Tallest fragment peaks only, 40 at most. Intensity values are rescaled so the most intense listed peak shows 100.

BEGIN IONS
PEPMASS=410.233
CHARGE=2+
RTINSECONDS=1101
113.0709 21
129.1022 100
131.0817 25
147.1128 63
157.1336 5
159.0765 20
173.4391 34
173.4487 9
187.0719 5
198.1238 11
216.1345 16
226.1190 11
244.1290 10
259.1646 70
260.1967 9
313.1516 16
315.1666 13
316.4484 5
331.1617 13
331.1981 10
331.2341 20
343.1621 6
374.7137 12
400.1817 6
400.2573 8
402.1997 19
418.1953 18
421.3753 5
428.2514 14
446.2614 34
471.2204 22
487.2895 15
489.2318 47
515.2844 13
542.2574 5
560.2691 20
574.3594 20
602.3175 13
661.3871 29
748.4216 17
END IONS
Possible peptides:
* ASSKDAIK | near certain
Elemental formula: C34H62N10O13
Calculated mass: 818.4498 Da
Backbone bonds with an ion: 7 of 7
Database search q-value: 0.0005
Order taken from the database: none
Peak identities: 147.1128 = y1 | 260.1967 = y2 | 331.2341 = y3 | 446.2614 = y4 | 574.3594 = y5 | 661.3871 = y6 | 331.1981 = y6(2+) | 748.4216 = y7 | 374.7137 = y7(2+) | 159.0765 = b2 | 489.2318 = b5 | 560.2691 = b6 | 129.1022 = y1-H2O | 428.2514 = y4-H2O | 471.2204 = b5-H2O | 542.2574 = b6-H2O | 131.0817 = a2 | 187.0719 = int. DA | 198.1238 = int. SK-H2O | 216.1345 = int. SK | 244.1290 = int. KD | 313.1516 = int. SKD-H2O | 315.1666 = int. KDA | 331.1617 = int. SKD | 402.1997 = int. SKDA | 418.1953 = int. SSKD

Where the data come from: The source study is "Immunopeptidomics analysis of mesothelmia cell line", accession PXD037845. The biological material was derived from Homo sapiens. Prep note: protease digestion skipped. The mass spectrometer used for acquisition was Orbitrap Fusion.